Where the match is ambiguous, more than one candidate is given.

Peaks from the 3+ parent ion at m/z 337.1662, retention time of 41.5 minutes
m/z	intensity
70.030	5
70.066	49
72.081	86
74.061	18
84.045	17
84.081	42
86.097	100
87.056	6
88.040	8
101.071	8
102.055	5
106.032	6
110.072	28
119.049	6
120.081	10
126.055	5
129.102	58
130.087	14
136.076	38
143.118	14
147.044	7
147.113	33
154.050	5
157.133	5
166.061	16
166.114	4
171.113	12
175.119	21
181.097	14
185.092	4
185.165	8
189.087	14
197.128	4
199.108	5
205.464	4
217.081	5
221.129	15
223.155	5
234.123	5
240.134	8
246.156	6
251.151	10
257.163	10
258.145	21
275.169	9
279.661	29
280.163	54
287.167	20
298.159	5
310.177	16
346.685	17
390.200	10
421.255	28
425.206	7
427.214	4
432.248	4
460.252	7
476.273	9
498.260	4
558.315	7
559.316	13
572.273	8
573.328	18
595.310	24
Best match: SETPPHWR
How sure: high
Modified residues: none
Elemental formula: C45H64N14O13
Monoisotopic mass: 1008.4777 Da
Error: -0.9 ppm
Intensity explained: 20%
Cleavages seen: 5 of 7
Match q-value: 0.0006
Protein: Peptidyl-prolyl cis-trans isomerase G (PPIG, Q13427)
Order not fixed by the main ion series: S1-E2, H6-W7
Ion assignments: 70.066: P immonium; 74.061: T immonium; 84.045: E-H2O immonium; 102.055: E immonium; 110.072: H immonium; 175.119: y1; 189.087: a2; 217.081: b2; 298.159: y4^2; 346.685: y5^2; 498.260: y3; 595.310: y4

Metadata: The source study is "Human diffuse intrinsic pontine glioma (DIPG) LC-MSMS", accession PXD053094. Derived from Homo sapiens. Recorded for this sample: material: anti-Flag immunoprecipitate from whole-cell lysate; extract: Flag affinity pull-down, SDS-PAGE gel bands. Digestion enzyme: trypsin. Mass spectrometer Q Exactive HF, fragmentation HCD.